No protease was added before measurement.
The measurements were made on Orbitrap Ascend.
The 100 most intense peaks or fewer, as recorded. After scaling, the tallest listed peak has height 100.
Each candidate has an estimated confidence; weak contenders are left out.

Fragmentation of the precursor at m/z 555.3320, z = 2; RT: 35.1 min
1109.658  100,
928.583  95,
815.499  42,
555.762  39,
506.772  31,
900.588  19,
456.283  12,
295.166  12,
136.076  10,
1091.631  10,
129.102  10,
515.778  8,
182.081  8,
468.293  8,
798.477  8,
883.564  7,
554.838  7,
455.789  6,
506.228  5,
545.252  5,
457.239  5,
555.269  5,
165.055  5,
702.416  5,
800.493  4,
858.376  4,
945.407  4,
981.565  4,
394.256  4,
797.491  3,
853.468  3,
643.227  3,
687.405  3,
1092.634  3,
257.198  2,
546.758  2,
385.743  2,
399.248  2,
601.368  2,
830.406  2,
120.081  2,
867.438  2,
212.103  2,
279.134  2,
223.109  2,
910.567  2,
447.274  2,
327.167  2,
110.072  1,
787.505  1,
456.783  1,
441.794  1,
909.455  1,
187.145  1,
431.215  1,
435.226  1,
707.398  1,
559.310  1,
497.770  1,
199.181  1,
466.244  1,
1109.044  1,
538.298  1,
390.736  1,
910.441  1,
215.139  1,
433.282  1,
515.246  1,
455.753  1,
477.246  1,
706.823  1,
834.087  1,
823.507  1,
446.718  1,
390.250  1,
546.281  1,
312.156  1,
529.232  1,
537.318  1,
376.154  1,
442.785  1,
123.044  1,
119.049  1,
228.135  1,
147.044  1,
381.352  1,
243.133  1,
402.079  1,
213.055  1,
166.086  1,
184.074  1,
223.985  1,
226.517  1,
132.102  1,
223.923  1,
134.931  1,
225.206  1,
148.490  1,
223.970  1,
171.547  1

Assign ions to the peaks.
182.081: y1 +Y | 295.166: y2 +L | 853.468: y7 | 981.565: y8 +K | 257.198: b2 +KK | 601.368: b5 +KTD | 702.416: b6 +T | 815.499: b7 +L | 928.583: b8 +L | 797.491: b7-18 | 798.477: b7-17 | 399.248: b7-18^2+ | 910.567: b8-18 | 455.789: b8-18^2+ | 456.283: b8-17^2+ | 787.505: a7 | 900.588: a8 | 1109.658: parent | 187.145: int TL-28 | 215.139: int TL | 431.215: int TDTL | 136.076: imm(Y) | 456.783: b8-17^2+ M+1

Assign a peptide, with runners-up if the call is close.
KKKTDTLLY, 99%

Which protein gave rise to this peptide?
Guanylate cyclase soluble subunit beta-1 (GUCY1B1, Q02153), residues 387 to 395.

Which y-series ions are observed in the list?
y1, y2, y7 and y8.

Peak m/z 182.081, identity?
The ion y1 accounts for m/z 182.081: the last residue (Y), charge 1+.